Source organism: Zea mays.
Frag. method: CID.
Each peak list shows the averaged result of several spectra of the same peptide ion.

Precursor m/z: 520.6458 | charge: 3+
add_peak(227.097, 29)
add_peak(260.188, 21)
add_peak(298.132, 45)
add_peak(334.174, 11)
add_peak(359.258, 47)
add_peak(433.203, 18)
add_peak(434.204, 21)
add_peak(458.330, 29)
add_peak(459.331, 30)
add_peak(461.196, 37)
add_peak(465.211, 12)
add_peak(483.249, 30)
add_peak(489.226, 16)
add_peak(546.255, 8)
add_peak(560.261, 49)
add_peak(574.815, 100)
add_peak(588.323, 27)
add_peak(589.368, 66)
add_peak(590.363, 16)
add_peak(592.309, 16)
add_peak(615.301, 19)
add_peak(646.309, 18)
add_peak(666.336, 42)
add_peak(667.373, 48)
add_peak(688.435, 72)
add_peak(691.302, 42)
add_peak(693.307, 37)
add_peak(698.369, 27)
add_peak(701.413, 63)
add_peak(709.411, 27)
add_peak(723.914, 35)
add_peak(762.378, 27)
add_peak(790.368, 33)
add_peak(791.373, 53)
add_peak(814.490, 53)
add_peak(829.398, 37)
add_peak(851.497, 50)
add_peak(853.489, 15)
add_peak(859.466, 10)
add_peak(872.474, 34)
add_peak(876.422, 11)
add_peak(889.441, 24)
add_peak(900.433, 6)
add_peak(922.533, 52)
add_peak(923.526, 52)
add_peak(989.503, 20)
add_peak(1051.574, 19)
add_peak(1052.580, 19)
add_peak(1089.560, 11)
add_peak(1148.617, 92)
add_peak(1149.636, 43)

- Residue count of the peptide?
  14 residues long.

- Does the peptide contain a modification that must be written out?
  No.

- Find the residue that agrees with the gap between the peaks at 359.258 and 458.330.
  A difference of 99.072 is observed; it matches valine (V), residue mass 99.068.

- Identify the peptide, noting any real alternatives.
  IIGKPEAYVMVVLK [very strong]

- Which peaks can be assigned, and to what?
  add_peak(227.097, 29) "internal PE"
add_peak(260.188, 21) "unassigned"
add_peak(298.132, 45) "internal PEA"
add_peak(334.174, 11) "internal AYV"
add_peak(359.258, 47) "y3"
add_peak(433.203, 18) "unassigned"
add_peak(434.204, 21) "unassigned"
add_peak(458.330, 29) "y4"
add_peak(459.331, 30) "unassigned"
add_peak(461.196, 37) "internal PEAY"
add_peak(465.211, 12) "internal AYVM"
add_peak(483.249, 30) "unassigned"
add_peak(489.226, 16) "unassigned"
add_peak(546.255, 8) "unassigned"
add_peak(560.261, 49) "internal PEAYV"
add_peak(574.815, 100) "y10²⁺"
add_peak(588.323, 27) "unassigned"
add_peak(589.368, 66) "y5"
add_peak(590.363, 16) "y5 isotope"
add_peak(592.309, 16) "unassigned"
add_peak(615.301, 19) "unassigned"
add_peak(646.309, 18) "unassigned"
add_peak(666.336, 42) "unassigned"
add_peak(667.373, 48) "y12²⁺"
add_peak(688.435, 72) "y6"
add_peak(691.302, 42) "internal PEAYVM"
add_peak(693.307, 37) "unassigned"
add_peak(698.369, 27) "unassigned"
add_peak(701.413, 63) "unassigned"
add_peak(709.411, 27) "b7"
add_peak(723.914, 35) "y13²⁺"
add_peak(762.378, 27) "unassigned"
add_peak(790.368, 33) "unassigned"
add_peak(791.373, 53) "unassigned"
add_peak(814.490, 53) "unassigned"
add_peak(829.398, 37) "unassigned"
add_peak(851.497, 50) "y7"
add_peak(853.489, 15) "unassigned"
add_peak(859.466, 10) "unassigned"
add_peak(872.474, 34) "b8"
add_peak(876.422, 11) "unassigned"
add_peak(889.441, 24) "unassigned"
add_peak(900.433, 6) "unassigned"
add_peak(922.533, 52) "y8"
add_peak(923.526, 52) "y8 isotope"
add_peak(989.503, 20) "unassigned"
add_peak(1051.574, 19) "y9"
add_peak(1052.580, 19) "y9 isotope"
add_peak(1089.560, 11) "unassigned"
add_peak(1148.617, 92) "y10"
add_peak(1149.636, 43) "y10 isotope"

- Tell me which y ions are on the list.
  y3, y4, y5, y6, y7, y8, y9, y10, y12 and y13.

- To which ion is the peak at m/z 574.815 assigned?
  Peak m/z 574.815 -> y10²⁺: the last 10 residues (PEAYVMVVLK), charge 2+.

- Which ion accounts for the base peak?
  m/z: 574.815 | Ion: y10²⁺ | Description: the last 10 residues (PEAYVMVVLK), charge 2+

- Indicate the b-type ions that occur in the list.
  b7 and b8.